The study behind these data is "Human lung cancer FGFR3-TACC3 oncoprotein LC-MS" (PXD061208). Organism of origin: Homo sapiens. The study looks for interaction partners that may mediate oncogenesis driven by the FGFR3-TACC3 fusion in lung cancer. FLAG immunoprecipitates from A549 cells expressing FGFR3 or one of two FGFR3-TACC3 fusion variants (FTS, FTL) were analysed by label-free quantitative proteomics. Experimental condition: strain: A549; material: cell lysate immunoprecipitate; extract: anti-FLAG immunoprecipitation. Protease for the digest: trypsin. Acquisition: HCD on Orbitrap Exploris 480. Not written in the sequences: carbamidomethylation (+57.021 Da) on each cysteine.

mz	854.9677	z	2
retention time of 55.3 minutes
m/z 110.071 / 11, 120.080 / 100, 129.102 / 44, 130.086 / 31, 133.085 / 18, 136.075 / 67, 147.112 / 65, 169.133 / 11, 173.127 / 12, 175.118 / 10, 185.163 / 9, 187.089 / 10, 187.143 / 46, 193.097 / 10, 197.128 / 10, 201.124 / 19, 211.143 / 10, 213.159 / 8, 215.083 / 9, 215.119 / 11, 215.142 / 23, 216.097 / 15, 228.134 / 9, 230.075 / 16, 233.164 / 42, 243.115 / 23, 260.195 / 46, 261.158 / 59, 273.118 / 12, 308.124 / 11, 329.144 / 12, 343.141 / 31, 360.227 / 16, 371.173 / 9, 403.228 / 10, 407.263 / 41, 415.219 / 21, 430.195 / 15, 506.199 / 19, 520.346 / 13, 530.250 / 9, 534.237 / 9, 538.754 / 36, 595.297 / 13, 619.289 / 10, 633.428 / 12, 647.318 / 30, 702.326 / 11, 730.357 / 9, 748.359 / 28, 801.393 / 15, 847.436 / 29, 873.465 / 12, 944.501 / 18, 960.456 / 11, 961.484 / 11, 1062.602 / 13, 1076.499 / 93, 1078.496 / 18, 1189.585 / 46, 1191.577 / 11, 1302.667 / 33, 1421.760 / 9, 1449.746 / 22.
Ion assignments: none
Candidate peptides: no peptide assigned
Measured neutral mass: 1707.921 Da